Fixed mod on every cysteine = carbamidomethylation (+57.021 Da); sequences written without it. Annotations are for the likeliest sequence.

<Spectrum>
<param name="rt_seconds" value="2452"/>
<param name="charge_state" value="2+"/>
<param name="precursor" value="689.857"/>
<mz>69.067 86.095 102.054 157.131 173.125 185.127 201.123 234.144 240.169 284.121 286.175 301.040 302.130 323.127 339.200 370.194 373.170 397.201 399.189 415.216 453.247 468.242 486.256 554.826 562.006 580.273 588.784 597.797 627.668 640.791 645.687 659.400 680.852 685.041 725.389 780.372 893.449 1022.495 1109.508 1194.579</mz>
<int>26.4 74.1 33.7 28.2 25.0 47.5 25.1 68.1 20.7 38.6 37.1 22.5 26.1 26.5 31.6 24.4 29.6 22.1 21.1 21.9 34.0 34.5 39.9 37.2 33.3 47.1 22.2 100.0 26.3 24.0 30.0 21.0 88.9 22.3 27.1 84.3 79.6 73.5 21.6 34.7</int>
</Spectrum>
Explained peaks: y2 234.144, y8 780.372, y9 893.449, y10 1022.495, y12 1194.579, y12^2+ 597.797, b2 185.127, b3 286.175, b5 486.256, y12-18^2+ 588.784, b4-18 339.200, b5-18 468.242, b8-18 725.389, a2 157.131, p-18^2+ 680.852, int(LS) 201.123, int(ATAE) 373.170, int(TAEL) 415.216, imm(L/I) 86.095, imm(E) 102.054
Match: IATAELSGDSLSSK [0.90]
Modified residues: none
Matched intensity: 64%
Protein: Putative transcription factor PosF21 (L484_012251, W9QZU9)
Observed mass: 1377.699 Da
Stretches of unproven order: I1-A2, S7-S12, S13-K14

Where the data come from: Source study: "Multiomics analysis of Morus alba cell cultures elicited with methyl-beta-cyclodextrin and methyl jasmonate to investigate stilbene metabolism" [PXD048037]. The biological source of the sample is Morus alba. Conditions of this sample: material: suspension culture cells; extract: total protein, phenol extraction, tryptic digest. Peptides were produced with trypsin as the protease. Recorded with CID fragmentation (instrument: 6550 iFunnel Q-TOF LC/MS).